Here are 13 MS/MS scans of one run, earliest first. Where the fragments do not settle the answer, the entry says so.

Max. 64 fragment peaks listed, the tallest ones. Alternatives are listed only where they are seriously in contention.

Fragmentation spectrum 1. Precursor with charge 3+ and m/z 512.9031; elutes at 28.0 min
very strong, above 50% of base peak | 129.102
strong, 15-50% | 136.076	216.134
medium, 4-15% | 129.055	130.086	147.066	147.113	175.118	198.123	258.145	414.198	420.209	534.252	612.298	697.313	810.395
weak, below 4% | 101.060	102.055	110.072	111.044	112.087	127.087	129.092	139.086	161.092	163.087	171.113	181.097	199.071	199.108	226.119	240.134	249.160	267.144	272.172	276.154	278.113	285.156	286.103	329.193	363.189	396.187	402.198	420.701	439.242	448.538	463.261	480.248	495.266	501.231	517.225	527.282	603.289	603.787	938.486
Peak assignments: 147.113: y1 | 276.154: y2 | 363.189: y3 | 420.209: y4 | 534.252: y5 | 697.313: y6 | 810.395: y7 | 938.486: y8 | 216.134: b2 | 420.701: b7^2 | 129.102: y1-H2O | 130.086: y1-NH3 | 258.145: y2-H2O | 402.198: y4-H2O | 517.225: y5-NH3 | 612.298: y11-H3PO4^2 | 198.123: b2-H2O | 199.108: b2-NH3 | 285.156: b3-H3PO4 | 414.198: b4-H3PO4 | 501.231: b5-H3PO4 | 480.248: precursor-H3PO4^3 | 278.113: internal-YN | 102.055: E immonium | 136.076: Y immonium
Match: SKS[Phospho]ESKLYNGSEK - 85%; alternatively SKSES[Phospho]KLYNGSEK - 10%
The peaks do not settle the modification site.
Error: +0.4 ppm; Intensity explained: 77%; Cleavages seen: 9 of 12; Protein match: Oxysterol-binding protein-related protein 8 (OSBPL8, Q9BZF1); Location: 95-107

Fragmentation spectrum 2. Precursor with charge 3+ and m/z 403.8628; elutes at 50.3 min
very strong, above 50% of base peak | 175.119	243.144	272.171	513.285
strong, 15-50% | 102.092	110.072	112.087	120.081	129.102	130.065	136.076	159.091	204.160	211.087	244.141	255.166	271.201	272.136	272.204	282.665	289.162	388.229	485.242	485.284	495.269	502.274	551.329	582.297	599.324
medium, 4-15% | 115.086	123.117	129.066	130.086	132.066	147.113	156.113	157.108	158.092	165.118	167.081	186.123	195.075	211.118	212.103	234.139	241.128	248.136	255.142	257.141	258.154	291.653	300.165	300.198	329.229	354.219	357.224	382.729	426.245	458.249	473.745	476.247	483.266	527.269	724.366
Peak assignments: 175.119: y1 | 289.162: y2 | 388.229: y3 | 502.274: y4 | 599.324: y5 | 300.165: y5^2 | 244.141: b2 | 357.224: b3 | 157.108: y1-H2O | 158.092: y1-NH3 | 272.136: y2-NH3 | 485.242: y4-NH3 | 582.297: y5-NH3 | 291.653: y5-NH3^2 | 426.245: b4-H3PO4 | 513.285: b5-H3PO4 | 257.141: b5-H3PO4^2 | 724.366: b7-H3PO4 | 329.229: a3 | 112.087: R-NH3 immonium
Match: RSIS[Phospho]SPNVNR - 55%; alternatively RSISS[Phospho]PNVNR - 40%
The peaks do not settle the modification site.
Protein match: Kinesin-like protein KIF13B (KIF13B, Q9NQT8); Location: 1378-1387

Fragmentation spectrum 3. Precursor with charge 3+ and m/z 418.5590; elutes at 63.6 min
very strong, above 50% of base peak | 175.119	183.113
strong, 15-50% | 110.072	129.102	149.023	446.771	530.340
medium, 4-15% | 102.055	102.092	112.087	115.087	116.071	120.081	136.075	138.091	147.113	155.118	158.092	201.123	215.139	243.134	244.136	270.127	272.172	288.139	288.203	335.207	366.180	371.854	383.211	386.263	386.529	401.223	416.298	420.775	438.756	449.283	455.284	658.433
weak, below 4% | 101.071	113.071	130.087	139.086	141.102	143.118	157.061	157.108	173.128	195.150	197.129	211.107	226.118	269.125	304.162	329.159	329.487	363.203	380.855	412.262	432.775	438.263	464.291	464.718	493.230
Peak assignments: 175.119: y1 | 288.203: y2 | 416.298: y3 | 530.340: y4 | 658.433: y5 | 386.263: y6^2 | 157.108: y1-H2O | 158.092: y1-NH3 | 420.775: y7-H3PO4^2 | 464.291: y8-H3PO4^2 | 211.107: b2-H2O | 102.055: a1 | 201.123: a2 | 112.087: R-NH3 immonium
Match: EVSS[Phospho]LKNKLR - 90%; alternatively EVS[Phospho]SLKNKLR - 10%
The peaks do not settle the modification site.
Error: +0.9 ppm; Intensity explained: 34%; Cleavages seen: 6 of 9; Protein match: Myosin-9 (MYH9, P35579); Location: 1913-1922

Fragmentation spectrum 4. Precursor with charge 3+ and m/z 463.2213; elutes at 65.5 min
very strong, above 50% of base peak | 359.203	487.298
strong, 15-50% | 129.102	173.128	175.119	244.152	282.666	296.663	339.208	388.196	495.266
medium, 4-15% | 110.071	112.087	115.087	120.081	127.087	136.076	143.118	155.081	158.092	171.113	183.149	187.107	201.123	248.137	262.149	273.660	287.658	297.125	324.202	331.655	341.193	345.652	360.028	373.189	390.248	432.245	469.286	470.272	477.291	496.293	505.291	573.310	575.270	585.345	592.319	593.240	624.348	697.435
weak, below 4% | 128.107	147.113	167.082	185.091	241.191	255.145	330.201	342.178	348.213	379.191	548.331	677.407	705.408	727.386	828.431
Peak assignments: 147.113: y1 | 390.248: y3 | 487.298: y4 | 244.152: y4^2 | 697.435: y6 | 129.102: y1-H2O | 469.286: y4-H2O | 470.272: y4-NH3 | 593.240: b5-H3PO4 | 297.125: b5-H3PO4^2 | 345.652: b6-H3PO4^2 | 341.193: internal-PSR | 112.087: R-NH3 immonium
Match: S[Phospho]LSRS[Phospho]PLPSRK - 55%; alternatively SLS[Phospho]RS[Phospho]PLPSRK - 35%; alternatively S[Phospho]LS[Phospho]RSPLPSRK - 10%
The peaks do not settle the modification site.
Protein match: Cyclin-dependent kinase 12 (CDK12, Q9NYV4); Location: 341-351

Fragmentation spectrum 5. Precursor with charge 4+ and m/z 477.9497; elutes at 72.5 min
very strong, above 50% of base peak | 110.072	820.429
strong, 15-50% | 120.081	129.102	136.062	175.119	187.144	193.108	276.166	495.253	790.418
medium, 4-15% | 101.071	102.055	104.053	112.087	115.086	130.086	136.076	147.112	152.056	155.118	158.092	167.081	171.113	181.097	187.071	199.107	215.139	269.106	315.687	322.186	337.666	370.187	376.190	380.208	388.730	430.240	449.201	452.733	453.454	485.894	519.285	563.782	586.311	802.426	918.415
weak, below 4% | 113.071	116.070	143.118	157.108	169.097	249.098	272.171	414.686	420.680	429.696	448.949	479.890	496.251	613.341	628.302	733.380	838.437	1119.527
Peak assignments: 175.119: y1 | 315.687: y5^2 | 380.208: y6^2 | 495.253: y8^2 | 563.782: y9^2 | 376.190: y9^3 | 628.302: y10^2 | 269.106: b2 | 157.108: y1-H2O | 158.092: y1-NH3 | 613.341: y5-NH3 | 453.454: precursor-H3PO4^4 | 102.055: E immonium | 104.053: M immonium | 110.072: H immonium | 112.087: R-NH3 immonium
Match: HMS[Phospho]SMEHTEEGLRER - 70%; alternatively HMSS[Phospho]MEHTEEGLRER - 30%
The peaks do not settle the modification site.
Protein match: BCAS3 microtubule associated cell migration factor (BCAS3, Q9H6U6); Location: 847-861

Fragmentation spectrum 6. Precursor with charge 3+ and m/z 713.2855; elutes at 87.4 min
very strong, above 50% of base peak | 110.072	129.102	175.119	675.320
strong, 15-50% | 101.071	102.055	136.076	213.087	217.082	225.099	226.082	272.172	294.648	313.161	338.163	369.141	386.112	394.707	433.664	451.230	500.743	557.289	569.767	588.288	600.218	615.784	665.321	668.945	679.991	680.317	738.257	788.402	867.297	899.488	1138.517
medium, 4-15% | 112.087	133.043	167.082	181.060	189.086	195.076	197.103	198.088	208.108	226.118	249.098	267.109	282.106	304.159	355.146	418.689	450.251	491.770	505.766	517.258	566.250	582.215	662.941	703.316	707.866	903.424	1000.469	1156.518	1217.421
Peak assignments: 175.119: y1 | 304.159: y2 | 451.230: y3 | 226.118: y3^2 | 588.288: y4 | 294.648: y4^2 | 675.320: y5 | 338.163: y5^2 | 788.402: y6 | 394.707: y6^2 | 903.424: y7 | 500.743: y8^2 | 225.099: b2-H2O | 226.082: b2-NH3 | 386.112: b3-NH3 | 600.218: b5-H2O | 738.257: b6-NH3 | 369.141: b6-H2O^2 | 867.297: b7-NH3 | 433.664: b7-H2O^2 | 101.071: a1 | 189.086: internal-ES-CO | 213.087: internal-PD | 217.082: internal-ES | 249.098: internal-HE-H2O | 267.109: internal-HE | 102.055: E immonium | 110.072: H immonium | 112.087: R-NH3 immonium | 133.043: C(cam) immonium
Match: QNC[Carbamidomethyl]SQHESS[Phospho]PDISHFER - 45%; alternatively QNC[Carbamidomethyl]S[Phospho]QHESSPDISHFER - 35%; alternatively QNC[Carbamidomethyl]SQHES[Phospho]SPDISHFER - 20%
The peaks do not settle the modification site.
Protein match: Interleukin-6 receptor subunit beta (IL6ST, P40189); Location: 817-833

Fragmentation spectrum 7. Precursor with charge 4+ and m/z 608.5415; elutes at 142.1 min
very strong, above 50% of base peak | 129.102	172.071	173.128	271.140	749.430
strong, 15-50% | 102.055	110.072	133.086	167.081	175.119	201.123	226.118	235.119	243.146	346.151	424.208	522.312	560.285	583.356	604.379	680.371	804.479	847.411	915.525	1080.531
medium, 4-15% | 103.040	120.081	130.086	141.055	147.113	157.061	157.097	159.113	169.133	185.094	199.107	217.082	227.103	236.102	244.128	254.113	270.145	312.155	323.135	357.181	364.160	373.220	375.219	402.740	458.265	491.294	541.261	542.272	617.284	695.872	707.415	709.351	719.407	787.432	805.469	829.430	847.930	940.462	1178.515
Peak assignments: 147.113: y1 | 491.294: y4 | 604.379: y5 | 719.407: y6 | 915.525: y8 | 458.265: y8^2 | 522.312: y9^2 | 695.872: y12^2 | 940.462: y17^2 | 201.123: b2 | 129.102: y1-H2O | 130.086: y1-NH3 | 270.145: b3-H2O | 357.181: b4-H3PO4 | 541.261: b6-H3PO4 | 173.128: a2 | 312.155: internal-PVD | 102.055: E immonium
Match: SISS[Phospho]PSVSSETMDKPVDLSTRK - 45%; alternatively SIS[Phospho]SPSVSSETMDKPVDLSTRK - 40%; alternatively SISSPS[Phospho]VSSETMDKPVDLSTRK - 5%
The peaks do not settle the modification site.
Protein match: E3 SUMO-protein ligase RanBP2 (RANBP2, P49792); Location: 2802-2823

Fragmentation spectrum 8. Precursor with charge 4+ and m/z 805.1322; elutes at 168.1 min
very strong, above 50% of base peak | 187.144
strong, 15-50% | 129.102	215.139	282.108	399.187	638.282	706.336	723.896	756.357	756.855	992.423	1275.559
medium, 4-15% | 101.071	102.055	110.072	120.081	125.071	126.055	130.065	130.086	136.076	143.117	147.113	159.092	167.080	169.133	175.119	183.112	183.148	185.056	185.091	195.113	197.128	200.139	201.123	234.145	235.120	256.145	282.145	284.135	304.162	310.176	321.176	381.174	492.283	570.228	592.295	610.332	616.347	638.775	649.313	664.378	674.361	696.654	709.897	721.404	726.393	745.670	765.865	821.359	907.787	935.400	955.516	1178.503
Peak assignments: 147.113: y1 | 234.145: y2 | 321.176: y3 | 592.295: y6 | 649.313: y7 | 706.336: y8 | 821.359: y9 | 935.400: y10 | 992.423: y11 | 1178.503: y12 | 1275.559: y13 | 638.282: y13^2 | 215.139: b2 | 129.102: y1-H2O | 130.086: y1-NH3 | 197.128: b2-H2O | 399.187: b4-H2O | 187.144: a2 | 167.080: internal-PS-H2O | 183.112: internal-LS-H2O | 185.091: internal-PS | 195.113: internal-PP | 201.123: internal-LS | 235.120: internal-PH | 570.228: internal-PWGND | 110.072: H immonium | 159.092: W immonium
Match: TLSDPPS[Phospho]PLPHGPPNKGAVPWGNDGGPSSSSK - 65%; alternatively TLS[Phospho]DPPSPLPHGPPNKGAVPWGNDGGPSSSSK - 25%
The peaks do not settle the modification site.
Protein match: Arf-GAP with SH3 domain, ANK repeat and PH domain-containing protein 1 (ASAP1, Q9ULH1); Location: 837-868

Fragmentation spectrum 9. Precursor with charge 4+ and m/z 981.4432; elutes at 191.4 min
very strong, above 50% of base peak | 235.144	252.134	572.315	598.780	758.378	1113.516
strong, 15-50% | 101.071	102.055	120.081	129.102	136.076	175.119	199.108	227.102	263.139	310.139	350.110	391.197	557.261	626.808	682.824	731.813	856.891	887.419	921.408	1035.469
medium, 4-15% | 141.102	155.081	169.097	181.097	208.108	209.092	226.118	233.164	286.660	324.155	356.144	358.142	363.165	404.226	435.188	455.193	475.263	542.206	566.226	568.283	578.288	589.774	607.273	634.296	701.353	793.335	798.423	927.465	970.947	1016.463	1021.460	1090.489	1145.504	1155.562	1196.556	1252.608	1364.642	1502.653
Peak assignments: 175.119: y1 | 404.226: y3 | 475.263: y4 | 572.315: y5 | 286.660: y5^2 | 701.353: y6 | 758.378: y7 | 887.419: y8 | 1016.463: y9 | 1113.516: y10 | 557.261: y10^2 | 731.813: y13^2 | 1145.504: y30^3 | 263.139: b2 | 391.197: b3 | 1196.556: y11-H3PO4 | 598.780: y11-H3PO4^2 | 634.296: y12-H3PO4^2 | 1364.642: y13-H3PO4 | 682.824: y13-H3PO4^2 | 235.144: a2 | 141.102: internal-PA-CO | 155.081: internal-GP | 169.097: internal-PA | 199.108: internal-PE-CO | 209.092: internal-PE-H2O | 226.118: internal-QP | 227.102: internal-PE | 324.155: internal-PPE | 350.110: internal-PAT[Phospho] | 356.144: internal-PEE | 358.142: internal-PEM | 363.165: internal-QFS | 455.193: internal-PPEM | 542.206: internal-PEEGE | 568.283: internal-PPEMI | 101.071: Q immonium | 102.055: E immonium | 120.081: F immonium | 136.076: Y immonium
Match: YVQPPEMIGPMRPEQFSDEVEPAT[Phospho]PEEGEPATQR with an M+1 precursor - 85%
Intensity explained: 73%; Cleavages seen: 13 of 33

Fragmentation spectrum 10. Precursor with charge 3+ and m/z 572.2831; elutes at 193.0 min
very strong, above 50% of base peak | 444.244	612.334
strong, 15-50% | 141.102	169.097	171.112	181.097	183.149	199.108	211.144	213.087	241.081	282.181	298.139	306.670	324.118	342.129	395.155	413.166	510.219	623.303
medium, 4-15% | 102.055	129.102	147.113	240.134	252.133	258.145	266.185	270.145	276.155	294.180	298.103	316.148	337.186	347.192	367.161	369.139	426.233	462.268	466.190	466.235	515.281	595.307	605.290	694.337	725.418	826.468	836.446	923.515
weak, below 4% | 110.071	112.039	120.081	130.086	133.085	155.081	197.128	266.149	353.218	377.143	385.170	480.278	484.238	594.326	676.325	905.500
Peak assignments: 147.113: y1 | 276.155: y2 | 347.192: y3 | 444.244: y4 | 515.281: y5 | 258.145: y5^2 | 612.334: y6 | 306.670: y6^2 | 725.418: y7 | 826.468: y8 | 923.515: y9 | 462.268: y9^2 | 129.102: y1-H2O | 130.086: y1-NH3 | 426.233: y4-H2O | 594.326: y6-H2O | 595.307: y6-NH3 | 905.500: y9-H2O | 241.081: b2-H3PO4 | 342.129: b3-H3PO4 | 413.166: b4-H3PO4 | 510.219: b5-H3PO4 | 623.303: b6-H3PO4 | 694.337: b7-H3PO4 | 141.102: internal-AP-CO | 169.097: internal-AP | 171.112: internal-PT-CO | 181.097: internal-PT-H2O | 183.149: internal-PL-CO | 199.108: internal-PT | 211.144: internal-PL | 240.134: internal-APA | 252.133: internal-TAP-H2O | 266.149: internal-PAP | 270.145: internal-TAP | 282.181: internal-APL | 298.139: internal-PAE | 337.186: internal-PAPA | 353.218: internal-APLA | 480.278: internal-PLAPT | 102.055: E immonium
Match: [Acetyl]-S[Phospho]ETAPLAPTIPAPAEK - 60%; alternatively [Acetyl]-SET[Phospho]APLAPTIPAPAEK - 35%
The peaks do not settle the modification site.
Protein match: Histone H1.3 (H1-3, P16402); Location: 2-17

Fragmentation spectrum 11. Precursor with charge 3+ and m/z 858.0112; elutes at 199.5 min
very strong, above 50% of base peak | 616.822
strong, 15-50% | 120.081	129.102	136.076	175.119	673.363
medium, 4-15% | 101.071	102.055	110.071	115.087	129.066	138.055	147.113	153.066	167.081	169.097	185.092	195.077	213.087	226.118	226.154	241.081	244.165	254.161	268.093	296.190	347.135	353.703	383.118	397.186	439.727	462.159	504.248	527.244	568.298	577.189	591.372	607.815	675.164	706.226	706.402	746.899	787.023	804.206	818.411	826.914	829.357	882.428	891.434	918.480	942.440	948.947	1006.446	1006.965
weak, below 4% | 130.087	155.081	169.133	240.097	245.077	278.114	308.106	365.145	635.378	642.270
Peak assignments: 175.119: y1 | 591.372: y4 | 296.190: y4^2 | 706.402: y5 | 353.703: y5^2 | 439.727: y7^2 | 504.248: y8^2 | 568.298: y9^2 | 616.822: y10^2 | 673.363: y11^2 | 746.899: y12^2 | 826.914: y13^2 | 891.434: y14^2 | 948.947: y15^2 | 213.087: b2 | 607.815: y10-H2O^2 | 882.428: y14-H2O^2 | 195.077: b2-H2O | 185.092: a2 | 226.154: internal-PK | 245.077: internal-DE | 308.106: internal-C[Carbamidomethyl]F | 527.244: internal-PKEGD | 642.270: internal-PKEGDD | 101.071: Q immonium | 102.055: E immonium | 120.081: F immonium
Match: [Gln->pyro-Glu]-QTS[Phospho]T[Phospho]DDEC[Carbamidomethyl]FIPKEGDDFLRR - 70%; alternatively [Gln->pyro-Glu]-QT[Phospho]S[Phospho]TDDEC[Carbamidomethyl]FIPKEGDDFLRR - 15%; alternatively [Gln->pyro-Glu]-QT[Phospho]ST[Phospho]DDEC[Carbamidomethyl]FIPKEGDDFLRR - 10%
The peaks do not settle the modification site.
Protein match: Cytohesin-interacting protein (CYTIP, O60759); Location: 277-296

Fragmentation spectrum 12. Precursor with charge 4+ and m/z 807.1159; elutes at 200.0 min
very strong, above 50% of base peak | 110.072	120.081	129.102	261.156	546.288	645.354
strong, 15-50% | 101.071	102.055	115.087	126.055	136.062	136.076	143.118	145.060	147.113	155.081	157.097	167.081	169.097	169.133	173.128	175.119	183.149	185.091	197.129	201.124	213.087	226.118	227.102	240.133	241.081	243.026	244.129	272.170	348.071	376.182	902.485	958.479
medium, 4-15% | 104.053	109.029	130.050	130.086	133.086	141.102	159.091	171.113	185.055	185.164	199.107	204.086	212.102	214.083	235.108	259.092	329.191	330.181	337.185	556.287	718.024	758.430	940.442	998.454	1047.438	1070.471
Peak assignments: 147.113: y1 | 261.156: y2 | 376.182: y3 | 546.288: y5 | 645.354: y6 | 902.485: y9 | 235.108: b2 | 556.287: b5 | 958.479: b9 | 129.102: y1-H2O | 130.086: y1-NH3 | 244.129: y2-NH3 | 330.181: b3-H2O | 940.442: b18-H3PO4^2 | 104.053: M immonium | 110.072: H immonium | 120.081: F immonium
Match: FSLAHSMLAIS[Phospho]GHLDSDDDSGSGSLVGIDNK - 35%; alternatively FSLAHSMLAISGHLDS[Phospho]DDDSGSGSLVGIDNK - 20%; alternatively FSLAHSMLAISGHLDSDDDS[Phospho]GSGSLVGIDNK - 15%; alternatively FSLAHSMLAISGHLDSDDDSGS[Phospho]GSLVGIDNK - 10%
The peaks do not settle the modification site.
Protein match: TSC22 domain family protein 4 (TSC22D4, Q9Y3Q8); Location: 291-321

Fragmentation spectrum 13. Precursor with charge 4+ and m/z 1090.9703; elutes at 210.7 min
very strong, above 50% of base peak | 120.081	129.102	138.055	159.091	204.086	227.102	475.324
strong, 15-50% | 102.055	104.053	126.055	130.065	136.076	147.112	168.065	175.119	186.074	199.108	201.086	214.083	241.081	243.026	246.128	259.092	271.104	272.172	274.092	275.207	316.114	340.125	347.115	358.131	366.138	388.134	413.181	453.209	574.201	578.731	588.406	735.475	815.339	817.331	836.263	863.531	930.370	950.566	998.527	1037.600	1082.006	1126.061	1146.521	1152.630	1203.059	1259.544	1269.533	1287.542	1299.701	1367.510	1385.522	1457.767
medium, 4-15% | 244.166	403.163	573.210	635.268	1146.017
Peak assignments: 147.112: y1 | 275.207: y2 | 475.324: y4 | 588.406: y5 | 735.475: y6 | 863.531: y8 | 950.566: y9 | 1037.600: y10 | 1152.630: y11 | 1299.701: y12 | 1457.767: y14 | 1146.017: y21^2 | 1385.522: b13 | 129.102: y1-H2O | 214.083: b3-H3PO4 | 271.104: b4-H3PO4 | 358.131: b5-H3PO4 | 1287.542: b13-H3PO4 | 1367.510: b13-H2O | 930.370: b17-H3PO4^2 | 316.114: internal-EDA | 388.134: internal-EEE | 403.163: internal-C[Carbamidomethyl]LE | 413.181: internal-PEW | 573.210: internal-PEWC[Carbamidomethyl] | 815.339: internal-PEWC[Carbamidomethyl]LE | 102.055: E immonium | 104.053: M immonium | 120.081: F immonium | 159.091: W immonium | 1146.521: y21^2 13C
Match: SGS[Phospho]GSIDDDRDSLPEWC[Carbamidomethyl]LEDAEEEMGTFDSSGAFLSLKK - 50%; alternatively S[Phospho]GSGSIDDDRDSLPEWC[Carbamidomethyl]LEDAEEEMGTFDSSGAFLSLKK - 15%; alternatively SGSGS[Phospho]IDDDRDSLPEWC[Carbamidomethyl]LEDAEEEMGTFDSSGAFLSLKK - 15%; alternatively SGSGSIDDDRDS[Phospho]LPEWC[Carbamidomethyl]LEDAEEEMGTFDSSGAFLSLKK - 10%
The peaks do not settle the modification site.
Protein match: GRB10-interacting GYF protein 2 (GIGYF2, Q6Y7W6); Location: 273-311

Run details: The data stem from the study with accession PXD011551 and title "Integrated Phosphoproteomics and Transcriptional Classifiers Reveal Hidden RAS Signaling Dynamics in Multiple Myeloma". Taxonomy: Homo sapiens. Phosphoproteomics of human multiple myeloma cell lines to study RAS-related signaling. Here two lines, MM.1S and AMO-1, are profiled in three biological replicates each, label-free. Sample details: health: multiple myeloma; strain: AMO-1; extract: phosphopeptide enrichment (Fe3+-IMAC). The digest was prepared with trypsin. Peptides were fragmented with HCD and the spectra were recorded on Q Exactive Plus.